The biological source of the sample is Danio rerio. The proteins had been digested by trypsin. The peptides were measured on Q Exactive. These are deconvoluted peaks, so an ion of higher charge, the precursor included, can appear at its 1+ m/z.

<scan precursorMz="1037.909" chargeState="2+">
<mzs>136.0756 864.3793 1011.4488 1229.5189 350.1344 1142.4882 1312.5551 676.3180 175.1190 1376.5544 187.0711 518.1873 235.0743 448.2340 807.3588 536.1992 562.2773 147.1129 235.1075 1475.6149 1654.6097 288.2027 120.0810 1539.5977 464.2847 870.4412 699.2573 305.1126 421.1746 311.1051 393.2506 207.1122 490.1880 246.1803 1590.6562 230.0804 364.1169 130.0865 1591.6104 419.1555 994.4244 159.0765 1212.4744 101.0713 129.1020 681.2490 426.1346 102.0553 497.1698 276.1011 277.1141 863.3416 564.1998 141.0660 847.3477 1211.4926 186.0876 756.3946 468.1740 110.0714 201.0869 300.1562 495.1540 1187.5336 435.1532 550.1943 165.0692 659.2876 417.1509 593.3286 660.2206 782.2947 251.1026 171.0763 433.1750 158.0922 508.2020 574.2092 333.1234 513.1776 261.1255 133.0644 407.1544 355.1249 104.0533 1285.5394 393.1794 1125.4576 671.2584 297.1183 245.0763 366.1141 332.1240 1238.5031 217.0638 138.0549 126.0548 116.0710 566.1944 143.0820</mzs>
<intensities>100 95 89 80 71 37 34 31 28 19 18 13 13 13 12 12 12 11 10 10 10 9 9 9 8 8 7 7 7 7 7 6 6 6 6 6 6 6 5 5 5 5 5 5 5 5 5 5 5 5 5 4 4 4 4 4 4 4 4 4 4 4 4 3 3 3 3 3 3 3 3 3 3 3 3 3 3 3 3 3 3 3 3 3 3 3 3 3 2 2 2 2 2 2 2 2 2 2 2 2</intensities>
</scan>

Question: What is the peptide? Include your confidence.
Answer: GEYADYM[Oxidation]SMFGMNNC[Carbamidomethyl]IR [99%]

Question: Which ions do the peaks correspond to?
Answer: {"102.06": "immonium E", "104.05": "immonium M", "120.08": "immonium F", "136.08": "immonium Y", "158.09": "y1-NH3", "159.08": "a2", "175.12": "y1", "187.07": "b2", "207.11": "int YA-CO", "217.06": "int M[Oxidation]S-H2O", "235.07": "int M[Oxidation]S", "235.11": "int YA", "288.20": "y2", "311.11": "int YM[Oxidation]", "332.12": "b3-H2O", "350.13": "b3", "366.11": "int M[Oxidation]SM", "393.18": "a4", "421.17": "b4", "426.13": "int DYM[Oxidation]", "448.23": "y3", "497.17": "int ADYM[Oxidation]", "508.20": "a5", "518.19": "b5-H2O", "536.20": "b5", "562.28": "y4", "659.29": "y5-NH3", "676.32": "y5", "681.25": "b6-H2O", "699.26": "b6", "782.29": "b7-CH4SO", "807.36": "y6", "847.35": "y7-NH3", "863.34": "y14(2+)", "864.38": "y7", "994.42": "y8-NH3", "1011.45": "y8", "1125.46": "y9-NH3", "1142.49": "y9", "1229.52": "y10", "1312.56": "y11-CH4SO", "1376.55": "y11", "1475.61": "y12-CH4SO", "1590.66": "y13-CH4SO"}